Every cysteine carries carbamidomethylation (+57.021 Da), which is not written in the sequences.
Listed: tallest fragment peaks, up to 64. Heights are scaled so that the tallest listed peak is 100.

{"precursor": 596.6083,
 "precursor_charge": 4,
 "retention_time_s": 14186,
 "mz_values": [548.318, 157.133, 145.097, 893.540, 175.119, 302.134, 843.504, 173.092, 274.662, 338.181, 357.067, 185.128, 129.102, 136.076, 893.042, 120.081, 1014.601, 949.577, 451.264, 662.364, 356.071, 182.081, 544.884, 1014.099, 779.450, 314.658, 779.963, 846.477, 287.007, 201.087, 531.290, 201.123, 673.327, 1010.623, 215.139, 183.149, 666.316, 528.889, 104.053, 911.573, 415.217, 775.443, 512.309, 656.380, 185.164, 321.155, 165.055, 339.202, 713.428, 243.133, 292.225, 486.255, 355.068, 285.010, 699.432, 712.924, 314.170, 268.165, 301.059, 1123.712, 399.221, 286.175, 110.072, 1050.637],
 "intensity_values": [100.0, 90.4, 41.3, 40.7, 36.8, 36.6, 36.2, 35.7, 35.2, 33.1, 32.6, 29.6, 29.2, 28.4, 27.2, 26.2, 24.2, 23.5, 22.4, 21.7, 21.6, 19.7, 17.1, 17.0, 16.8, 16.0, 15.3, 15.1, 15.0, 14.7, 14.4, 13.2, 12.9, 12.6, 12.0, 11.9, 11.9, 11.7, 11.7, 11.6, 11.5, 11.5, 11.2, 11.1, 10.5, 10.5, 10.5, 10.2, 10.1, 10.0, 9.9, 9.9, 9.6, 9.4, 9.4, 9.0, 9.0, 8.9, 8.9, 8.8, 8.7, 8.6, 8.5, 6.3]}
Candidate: ALTAEIVKTIRDIIALNPLYR 0.99
Molecular formula: C109H187N29O30
Theoretical neutral mass: 2382.3999 Da
Precursor mass error: +1.8 ppm
Share of listed intensity explained: 69%
Marked peaks:
136.076	imm(Y)
145.097	internal-TA-28
157.133	a2
173.092	internal-TA
175.119	y1
185.128	b2
201.087	internal-AE
215.139	internal-LT
243.133	internal-EI
268.165	b3-18
274.662	y4^2
286.175	b3
302.134	internal-TAE
314.170	internal-AEI
321.155	y2-17
338.181	y2
339.202	b4-18
415.217	internal-LTAE
451.264	y3
486.255	b5
512.309	b10-17^2
531.290	y4-17
548.318	y4
656.380	b12^2
662.364	y5
712.924	b13^2
713.428	b13^2 iso1
775.443	y6
779.450	y13^2
843.504	y14^2
846.477	y7
893.042	y15^2
893.540	y15^2 iso1
949.577	y16^2
1014.099	y17^2
1014.601	b19-18^2

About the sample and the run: This sample is of Homo sapiens origin. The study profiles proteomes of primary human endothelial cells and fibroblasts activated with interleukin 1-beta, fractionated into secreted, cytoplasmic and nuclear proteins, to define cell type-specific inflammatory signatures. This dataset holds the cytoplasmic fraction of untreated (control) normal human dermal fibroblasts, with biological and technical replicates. The enzyme used for digestion was trypsin. Fragmentation was carried out by HCD.